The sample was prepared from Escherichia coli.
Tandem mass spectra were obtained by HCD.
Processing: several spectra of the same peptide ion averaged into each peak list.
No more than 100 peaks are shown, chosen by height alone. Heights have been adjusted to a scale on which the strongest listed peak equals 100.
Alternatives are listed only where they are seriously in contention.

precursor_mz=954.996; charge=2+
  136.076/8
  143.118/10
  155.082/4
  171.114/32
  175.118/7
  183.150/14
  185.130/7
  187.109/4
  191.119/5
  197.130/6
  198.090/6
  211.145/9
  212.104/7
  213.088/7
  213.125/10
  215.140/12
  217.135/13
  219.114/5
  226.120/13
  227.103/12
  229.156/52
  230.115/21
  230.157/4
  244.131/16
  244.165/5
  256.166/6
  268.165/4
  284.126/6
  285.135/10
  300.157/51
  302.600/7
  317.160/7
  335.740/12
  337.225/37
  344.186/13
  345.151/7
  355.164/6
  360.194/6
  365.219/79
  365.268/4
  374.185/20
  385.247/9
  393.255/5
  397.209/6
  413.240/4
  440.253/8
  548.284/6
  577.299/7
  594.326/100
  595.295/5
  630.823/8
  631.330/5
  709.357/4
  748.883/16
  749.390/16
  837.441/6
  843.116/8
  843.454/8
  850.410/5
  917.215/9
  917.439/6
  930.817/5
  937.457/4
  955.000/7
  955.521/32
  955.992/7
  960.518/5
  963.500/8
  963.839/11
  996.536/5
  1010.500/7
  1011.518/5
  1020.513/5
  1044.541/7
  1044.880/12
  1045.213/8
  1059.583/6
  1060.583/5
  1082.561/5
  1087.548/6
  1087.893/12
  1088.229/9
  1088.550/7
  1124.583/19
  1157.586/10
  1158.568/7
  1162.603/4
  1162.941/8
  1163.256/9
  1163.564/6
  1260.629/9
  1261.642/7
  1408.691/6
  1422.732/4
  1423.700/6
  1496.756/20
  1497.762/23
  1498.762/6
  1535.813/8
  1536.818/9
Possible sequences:
- VAEIPELHAVSEFIHFA, 0.99
Modified residues: none | Formula: C90H133N21O25 | Organism: Escherichia coli
Marked peaks:
- 374.185: y3
- 850.410: y7
- 1020.513: y9
- 1157.586: y10
- 1496.756: y13
- 748.883: y13++
- 171.114: b2
- 300.157: b3
- 413.240: b4
- 960.518: b9
- 1059.583: b10
- 1422.732: b13
- 1535.813: b14
- 219.114: y2-H2O
- 143.118: a2
- 385.247: a4
- 955.000: p++
- 749.390: y13++ M+1
- 1060.583: b10 M+1
- 1497.762: y13 M+1
- 1498.762: y13 M+2
- 1536.818: b14 M+1